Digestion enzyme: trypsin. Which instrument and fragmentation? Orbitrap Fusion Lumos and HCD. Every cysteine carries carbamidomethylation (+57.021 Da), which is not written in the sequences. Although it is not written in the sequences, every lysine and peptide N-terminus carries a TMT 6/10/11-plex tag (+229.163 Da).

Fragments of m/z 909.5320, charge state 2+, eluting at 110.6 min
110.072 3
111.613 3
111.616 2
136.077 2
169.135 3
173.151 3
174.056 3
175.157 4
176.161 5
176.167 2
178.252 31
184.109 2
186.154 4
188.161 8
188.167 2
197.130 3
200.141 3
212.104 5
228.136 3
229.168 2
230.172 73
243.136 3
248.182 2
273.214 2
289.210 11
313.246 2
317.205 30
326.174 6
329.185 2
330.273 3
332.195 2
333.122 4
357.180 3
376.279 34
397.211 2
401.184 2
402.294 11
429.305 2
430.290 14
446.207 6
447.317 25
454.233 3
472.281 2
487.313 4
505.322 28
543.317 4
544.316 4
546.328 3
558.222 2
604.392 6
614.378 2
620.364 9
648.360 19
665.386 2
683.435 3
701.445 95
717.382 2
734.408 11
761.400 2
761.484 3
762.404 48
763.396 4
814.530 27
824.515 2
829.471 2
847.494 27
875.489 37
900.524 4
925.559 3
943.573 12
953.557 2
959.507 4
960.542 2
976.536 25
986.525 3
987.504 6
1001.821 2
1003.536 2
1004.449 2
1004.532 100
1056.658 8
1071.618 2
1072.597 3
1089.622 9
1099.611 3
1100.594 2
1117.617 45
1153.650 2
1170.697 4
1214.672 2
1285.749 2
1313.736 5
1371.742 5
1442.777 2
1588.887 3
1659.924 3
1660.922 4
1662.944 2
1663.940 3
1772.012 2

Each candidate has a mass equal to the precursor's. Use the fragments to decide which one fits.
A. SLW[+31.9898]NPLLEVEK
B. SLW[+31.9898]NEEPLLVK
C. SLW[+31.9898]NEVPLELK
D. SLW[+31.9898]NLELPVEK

SLW[+31.9898]NLELPVEK, labeled D. In terms of matched b and y ions, the counts are 12 for A, 8 for B, 8 for C and 18 for D.

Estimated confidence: 90%
Matched peaks: 376.279 = y1; 505.322 = y2; 604.392 = y3; 701.445 = y4; 814.530 = y5; 943.573 = y6; 1056.658 = y7; 1170.697 = y8; 317.205 = b1; 430.290 = b2; 648.360 = b3; 762.404 = b4; 875.489 = b5; 1004.532 = b6; 1117.617 = b7; 1214.672 = b8; 1313.736 = b9; 1442.777 = b10; 487.313 = y2-H2O; 683.435 = y4-H2O; 925.559 = y6-H2O; 1371.742 = y9-NH3; 986.525 = b6-H2O; 987.504 = b6-NH3; 1099.611 = b7-H2O; 1100.594 = b7-NH3; 289.210 = a1; 402.294 = a2; 620.364 = a3; 734.408 = a4; 847.494 = a5; 976.536 = a6; 1089.622 = a7; 1285.749 = a9; 900.524 = prec-H2O^2; 169.135 = int. PV-CO; 197.130 = int. PV; 200.141 = int. NL-CO; 228.136 = int. NL; 243.136 = int. LE; 326.174 = int. PVE; 333.122 = int. W[+31.9898]N; 357.180 = int. NLE; 446.207 = int. LW[+31.9898]N; 230.172 = whole tag